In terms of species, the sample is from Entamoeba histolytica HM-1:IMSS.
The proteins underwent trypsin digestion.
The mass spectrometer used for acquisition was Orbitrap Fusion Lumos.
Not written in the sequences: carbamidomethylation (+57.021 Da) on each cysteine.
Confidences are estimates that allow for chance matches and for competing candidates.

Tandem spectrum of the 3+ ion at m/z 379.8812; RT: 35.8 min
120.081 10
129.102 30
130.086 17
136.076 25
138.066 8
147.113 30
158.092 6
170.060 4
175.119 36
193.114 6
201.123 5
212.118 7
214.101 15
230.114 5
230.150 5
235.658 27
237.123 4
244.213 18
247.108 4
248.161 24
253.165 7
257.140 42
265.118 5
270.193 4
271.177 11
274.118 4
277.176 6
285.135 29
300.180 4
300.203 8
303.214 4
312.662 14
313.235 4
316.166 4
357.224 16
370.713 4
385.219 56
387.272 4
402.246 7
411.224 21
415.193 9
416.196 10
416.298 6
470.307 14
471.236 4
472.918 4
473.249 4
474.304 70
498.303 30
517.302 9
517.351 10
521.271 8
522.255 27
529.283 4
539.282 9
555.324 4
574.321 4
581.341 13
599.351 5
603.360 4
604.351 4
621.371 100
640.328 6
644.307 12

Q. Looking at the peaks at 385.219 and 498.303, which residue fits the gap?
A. Spacing 113.084 -> leucine or isoleucine (L/I), residue mass 113.084.

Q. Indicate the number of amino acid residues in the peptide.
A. Length: 9 residues.

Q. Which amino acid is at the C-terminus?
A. Lysine, written K.

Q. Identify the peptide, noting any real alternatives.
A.
1. IRDITQYTK (high)

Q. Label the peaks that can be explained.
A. y1-H2O (129.10), y1-NH3 (130.09), Y immonium (136.08), y1 (147.11), b3^2 (193.11), y2-H2O (230.15), y2 (248.16), b2-NH3 (253.17), b2 (270.19), b5^2 (300.18), a3 (357.22), b3 (385.22), y3 (411.22), a4 (470.31), b4 (498.30), y4-H2O (521.27), y4-NH3 (522.26), y4 (539.28), b5-H2O (581.34), b5 (599.35), y5 (640.33)

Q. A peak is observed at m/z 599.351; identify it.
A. m/z: 599.351 | Ion: b5 | Description: the first 5 residues (IRDIT), charge 1+

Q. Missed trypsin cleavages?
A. 1, after R2.

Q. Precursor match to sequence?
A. m/z calculated: 379.8803. Resulting error: +2.5 ppm.